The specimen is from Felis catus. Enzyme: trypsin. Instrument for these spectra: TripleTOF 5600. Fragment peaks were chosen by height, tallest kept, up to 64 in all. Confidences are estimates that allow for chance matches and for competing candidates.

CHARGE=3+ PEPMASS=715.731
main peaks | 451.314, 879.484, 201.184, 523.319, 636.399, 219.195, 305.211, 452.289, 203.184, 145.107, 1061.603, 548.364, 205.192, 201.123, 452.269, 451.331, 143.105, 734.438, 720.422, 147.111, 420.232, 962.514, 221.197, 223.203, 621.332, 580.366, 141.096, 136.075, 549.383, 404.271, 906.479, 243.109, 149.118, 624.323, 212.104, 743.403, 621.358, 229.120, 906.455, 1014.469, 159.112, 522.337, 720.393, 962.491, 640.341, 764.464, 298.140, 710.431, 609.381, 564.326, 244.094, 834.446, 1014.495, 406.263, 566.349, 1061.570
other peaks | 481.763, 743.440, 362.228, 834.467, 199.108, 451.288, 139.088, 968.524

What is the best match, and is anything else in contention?
(itraq8)-TASGVNQLVDIYEK(itraq8)
Chance of being right: 90%

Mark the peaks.
136.08,imm. Y
406.26,b1
451.31,y1
564.33,b3
580.37,y2
621.36,b4
720.42,b5
743.44,y3
834.47,b6
962.51,b7

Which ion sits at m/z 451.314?
That's y1 at m/z 451.314, in other words the last residue (K), charge 1+.

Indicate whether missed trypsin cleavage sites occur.
No, none.

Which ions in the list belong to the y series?
y1, y2 and y3.